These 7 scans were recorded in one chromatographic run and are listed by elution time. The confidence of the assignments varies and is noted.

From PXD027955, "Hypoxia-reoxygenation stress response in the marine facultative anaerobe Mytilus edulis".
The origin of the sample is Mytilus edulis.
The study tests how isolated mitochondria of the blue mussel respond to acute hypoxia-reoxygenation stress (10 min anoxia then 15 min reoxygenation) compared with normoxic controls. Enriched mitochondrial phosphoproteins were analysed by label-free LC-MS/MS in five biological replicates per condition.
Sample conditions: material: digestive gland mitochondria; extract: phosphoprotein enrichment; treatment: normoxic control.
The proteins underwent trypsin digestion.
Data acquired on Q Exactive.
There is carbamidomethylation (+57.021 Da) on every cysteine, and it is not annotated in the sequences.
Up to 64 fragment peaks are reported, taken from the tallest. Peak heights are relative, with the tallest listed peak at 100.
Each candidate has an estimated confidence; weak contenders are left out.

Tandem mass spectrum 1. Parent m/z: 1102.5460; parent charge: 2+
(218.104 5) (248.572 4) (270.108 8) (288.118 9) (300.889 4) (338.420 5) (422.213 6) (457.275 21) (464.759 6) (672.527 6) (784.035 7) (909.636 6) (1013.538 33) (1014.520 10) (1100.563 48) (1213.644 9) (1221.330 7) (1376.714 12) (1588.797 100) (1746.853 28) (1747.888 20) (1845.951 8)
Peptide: ADTAVGTPDYISPEVLQSQGR
Probability correct: 0.90
Error: +0.8 ppm; Share of listed intensity explained: 70%; Cleavages seen: 8 of 20; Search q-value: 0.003
Marked peaks:
(218.104 5)[unassigned] (248.572 4)[unassigned] (270.108 8)[b3-H2O] (288.118 9)[b3] (300.889 4)[unassigned] (338.420 5)[unassigned] (422.213 6)[unassigned] (457.275 21)[unassigned] (464.759 6)[unassigned] (672.527 6)[unassigned] (784.035 7)[unassigned] (909.636 6)[unassigned] (1013.538 33)[y9] (1014.520 10)[unassigned] (1100.563 48)[y10] (1213.644 9)[y11] (1221.330 7)[unassigned] (1376.714 12)[y12] (1588.797 100)[y14] (1746.853 28)[y16] (1747.888 20)[unassigned] (1845.951 8)[y17]

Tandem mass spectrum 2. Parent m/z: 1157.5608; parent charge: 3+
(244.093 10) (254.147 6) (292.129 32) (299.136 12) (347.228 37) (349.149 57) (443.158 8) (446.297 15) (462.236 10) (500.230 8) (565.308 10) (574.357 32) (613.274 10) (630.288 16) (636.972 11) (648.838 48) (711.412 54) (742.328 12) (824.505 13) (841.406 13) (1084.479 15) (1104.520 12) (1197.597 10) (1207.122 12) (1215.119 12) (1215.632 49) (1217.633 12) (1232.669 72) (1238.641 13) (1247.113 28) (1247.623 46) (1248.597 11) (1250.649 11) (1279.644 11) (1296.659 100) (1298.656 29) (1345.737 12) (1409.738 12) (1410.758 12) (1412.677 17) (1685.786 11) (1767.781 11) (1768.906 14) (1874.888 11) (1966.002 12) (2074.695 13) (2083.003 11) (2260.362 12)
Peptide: GQYQGLSQDPNSLSN(deam)LDQDLPNNM(ox)IHQVSIK
Probability correct: 0.40
Other candidates: GQYQGLSQDPNSLSNLDQDLPNNM(ox)IHQVSIK at M+1, probability 0.25; GQYQGLSQDPN(deam)SLSNLDQDLPNNM(ox)IHQVSIK, probability 0.10; GQYQGLSQDPNSLSNLDQ(deam)DLPNNM(ox)IHQVSIK, probability 0.10
Deamidation and a 13C precursor both add about 1 Da.
Marked peaks for the leading candidate:
(244.093 10)[internal QD] (254.147 6)[unassigned] (292.129 32)[internal QY] (299.136 12)[internal PNS] (347.228 37)[y3] (349.149 57)[b3] (443.158 8)[unassigned] (446.297 15)[y4] (462.236 10)[internal YQGL] (500.230 8)[unassigned] (565.308 10)[unassigned] (574.357 32)[y5] (613.274 10)[unassigned] (630.288 16)[b6-NH3] (636.972 11)[unassigned] (648.838 48)[y11^2] (711.412 54)[y6] (742.328 12)[unassigned] (824.505 13)[y7] (841.406 13)[unassigned] (1084.479 15)[unassigned] (1104.520 12)[unassigned] (1197.597 10)[unassigned] (1207.122 12)[unassigned] (1215.119 12)[unassigned] (1215.632 49)[unassigned] (1217.633 12)[unassigned] (1232.669 72)[y11-CH4SO] (1238.641 13)[unassigned] (1247.113 28)[unassigned] (1247.623 46)[y22^2] (1248.597 11)[unassigned] (1250.649 11)[unassigned] (1279.644 11)[y11-NH3] (1296.659 100)[y11] (1298.656 29)[unassigned] (1345.737 12)[unassigned] (1409.738 12)[y12] (1410.758 12)[unassigned] (1412.677 17)[y25^2] (1685.786 11)[b16-H2O] (1767.781 11)[unassigned] (1768.906 14)[unassigned] (1874.888 11)[unassigned] (1966.002 12)[unassigned] (2074.695 13)[unassigned] (2083.003 11)[y18] (2260.362 12)[unassigned]

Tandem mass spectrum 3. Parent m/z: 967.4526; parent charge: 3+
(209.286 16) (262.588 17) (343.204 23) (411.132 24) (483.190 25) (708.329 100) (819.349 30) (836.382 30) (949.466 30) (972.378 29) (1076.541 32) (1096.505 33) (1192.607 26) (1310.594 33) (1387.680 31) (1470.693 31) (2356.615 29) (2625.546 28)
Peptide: VPASHIIGDEGMGFTYQM(ox)LQFQEER at M+1
Probability correct: 0.50
Other candidates: VPASHIIGDEGM(ox)GFTYQMLQFQEER at M+1, probability 0.10
The doubt is over which residue is modified.
Marked peaks for the leading candidate:
(209.286 16)[unassigned] (262.588 17)[unassigned] (343.204 23)[unassigned] (411.132 24)[unassigned] (483.190 25)[unassigned] (708.329 100)[y5] (819.349 30)[y6-NH3] (836.382 30)[y6] (949.466 30)[y7] (972.378 29)[unassigned] (1076.541 32)[b11] (1096.505 33)[y8] (1192.607 26)[unassigned] (1310.594 33)[unassigned] (1387.680 31)[unassigned] (1470.693 31)[y11-H2O] (2356.615 29)[unassigned] (2625.546 28)[unassigned]

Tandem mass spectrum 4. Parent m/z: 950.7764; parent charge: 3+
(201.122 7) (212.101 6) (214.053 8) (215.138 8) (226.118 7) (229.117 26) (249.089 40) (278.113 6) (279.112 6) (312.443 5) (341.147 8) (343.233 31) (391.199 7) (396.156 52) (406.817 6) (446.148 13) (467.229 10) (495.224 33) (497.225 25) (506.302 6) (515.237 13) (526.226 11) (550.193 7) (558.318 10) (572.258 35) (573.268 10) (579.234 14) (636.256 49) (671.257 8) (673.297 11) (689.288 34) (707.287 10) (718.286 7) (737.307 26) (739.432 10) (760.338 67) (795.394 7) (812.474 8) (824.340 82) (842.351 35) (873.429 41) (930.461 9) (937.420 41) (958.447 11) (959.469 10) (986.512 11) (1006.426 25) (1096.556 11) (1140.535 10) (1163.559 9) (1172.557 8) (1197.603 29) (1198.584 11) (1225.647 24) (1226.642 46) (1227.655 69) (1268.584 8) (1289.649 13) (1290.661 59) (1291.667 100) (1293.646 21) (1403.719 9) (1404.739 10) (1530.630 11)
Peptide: GLVPNEGQYPIADGSDADLLSTGPM(ox)CR at M+1
Probability correct: 0.90
Share of listed intensity explained: 26%; Cleavages seen: 7 of 26; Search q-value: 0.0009
Marked peaks:
(201.122 7)[unassigned] (212.101 6)[unassigned] (214.053 8)[unassigned] (215.138 8)[unassigned] (226.118 7)[unassigned] (229.117 26)[unassigned] (249.089 40)[unassigned] (278.113 6)[unassigned] (279.112 6)[unassigned] (312.443 5)[unassigned] (341.147 8)[unassigned] (343.233 31)[unassigned] (391.199 7)[unassigned] (396.156 52)[unassigned] (406.817 6)[unassigned] (446.148 13)[unassigned] (467.229 10)[unassigned] (495.224 33)[unassigned] (497.225 25)[unassigned] (506.302 6)[unassigned] (515.237 13)[y4-CH4SO] (526.226 11)[unassigned] (550.193 7)[unassigned] (558.318 10)[unassigned] (572.258 35)[y5-CH4SO] (573.268 10)[unassigned] (579.234 14)[y4] (636.256 49)[y5] (671.257 8)[unassigned] (673.297 11)[unassigned] (689.288 34)[unassigned] (707.287 10)[unassigned] (718.286 7)[unassigned] (737.307 26)[y6] (739.432 10)[unassigned] (760.338 67)[y7-CH4SO] (795.394 7)[b8] (812.474 8)[unassigned] (824.340 82)[y7] (842.351 35)[unassigned] (873.429 41)[unassigned] (930.461 9)[a9] (937.420 41)[y8] (958.447 11)[b9] (959.469 10)[unassigned] (986.512 11)[unassigned] (1006.426 25)[unassigned] (1096.556 11)[unassigned] (1140.535 10)[unassigned] (1163.559 9)[unassigned] (1172.557 8)[unassigned] (1197.603 29)[unassigned] (1198.584 11)[unassigned] (1225.647 24)[unassigned] (1226.642 46)[unassigned] (1227.655 69)[unassigned] (1268.584 8)[unassigned] (1289.649 13)[unassigned] (1290.661 59)[unassigned] (1291.667 100)[unassigned] (1293.646 21)[unassigned] (1403.719 9)[unassigned] (1404.739 10)[unassigned] (1530.630 11)[unassigned]

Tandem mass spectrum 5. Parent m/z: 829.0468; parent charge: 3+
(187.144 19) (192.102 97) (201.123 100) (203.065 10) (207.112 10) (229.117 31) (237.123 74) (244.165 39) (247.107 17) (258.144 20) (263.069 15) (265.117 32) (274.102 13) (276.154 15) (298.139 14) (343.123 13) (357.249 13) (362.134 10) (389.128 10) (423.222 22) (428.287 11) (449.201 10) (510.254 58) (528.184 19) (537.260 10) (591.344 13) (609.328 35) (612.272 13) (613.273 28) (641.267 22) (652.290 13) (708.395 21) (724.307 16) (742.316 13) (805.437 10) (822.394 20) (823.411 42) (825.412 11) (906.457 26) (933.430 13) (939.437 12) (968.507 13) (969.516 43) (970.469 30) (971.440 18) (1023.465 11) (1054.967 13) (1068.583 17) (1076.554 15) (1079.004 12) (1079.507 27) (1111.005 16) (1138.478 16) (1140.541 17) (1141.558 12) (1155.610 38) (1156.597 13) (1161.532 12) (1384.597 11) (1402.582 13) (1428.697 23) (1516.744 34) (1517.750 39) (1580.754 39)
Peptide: unidentified

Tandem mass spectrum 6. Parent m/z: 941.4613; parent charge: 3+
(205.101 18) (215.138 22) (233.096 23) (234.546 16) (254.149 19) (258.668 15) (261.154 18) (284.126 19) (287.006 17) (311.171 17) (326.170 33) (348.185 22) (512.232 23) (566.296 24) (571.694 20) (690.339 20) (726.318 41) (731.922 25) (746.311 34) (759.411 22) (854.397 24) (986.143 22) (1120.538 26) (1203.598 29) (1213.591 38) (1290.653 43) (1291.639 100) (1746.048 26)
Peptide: MTGELTITKPEVVDFGTFQCFASNK at M+2
Probability correct: 0.90
Share of listed intensity explained: 27%; Cleavages seen: 6 of 24; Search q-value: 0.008
Marked peaks:
(205.101 18)[a2] (215.138 22)[unassigned] (233.096 23)[b2] (234.546 16)[unassigned] (254.149 19)[unassigned] (258.668 15)[unassigned] (261.154 18)[y2] (284.126 19)[unassigned] (287.006 17)[unassigned] (311.171 17)[unassigned] (326.170 33)[internal PEV] (348.185 22)[y3] (512.232 23)[unassigned] (566.296 24)[y5] (571.694 20)[unassigned] (690.339 20)[unassigned] (726.318 41)[y6] (731.922 25)[unassigned] (746.311 34)[unassigned] (759.411 22)[unassigned] (854.397 24)[y7] (986.143 22)[unassigned] (1120.538 26)[unassigned] (1203.598 29)[unassigned] (1213.591 38)[unassigned] (1290.653 43)[unassigned] (1291.639 100)[unassigned] (1746.048 26)[unassigned]

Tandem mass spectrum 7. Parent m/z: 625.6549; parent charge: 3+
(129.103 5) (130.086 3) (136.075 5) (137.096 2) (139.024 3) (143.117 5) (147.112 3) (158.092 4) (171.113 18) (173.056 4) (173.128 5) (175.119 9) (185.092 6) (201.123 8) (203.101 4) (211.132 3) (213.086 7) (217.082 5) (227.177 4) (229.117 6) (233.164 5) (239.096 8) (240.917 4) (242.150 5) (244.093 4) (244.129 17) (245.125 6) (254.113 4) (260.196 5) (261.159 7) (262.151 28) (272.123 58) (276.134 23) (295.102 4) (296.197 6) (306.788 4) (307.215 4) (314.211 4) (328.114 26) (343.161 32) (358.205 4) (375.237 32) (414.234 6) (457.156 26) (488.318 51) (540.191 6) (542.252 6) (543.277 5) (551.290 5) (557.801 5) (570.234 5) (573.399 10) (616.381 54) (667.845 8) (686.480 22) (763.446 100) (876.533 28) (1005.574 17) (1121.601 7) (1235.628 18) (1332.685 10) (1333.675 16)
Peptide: no confident match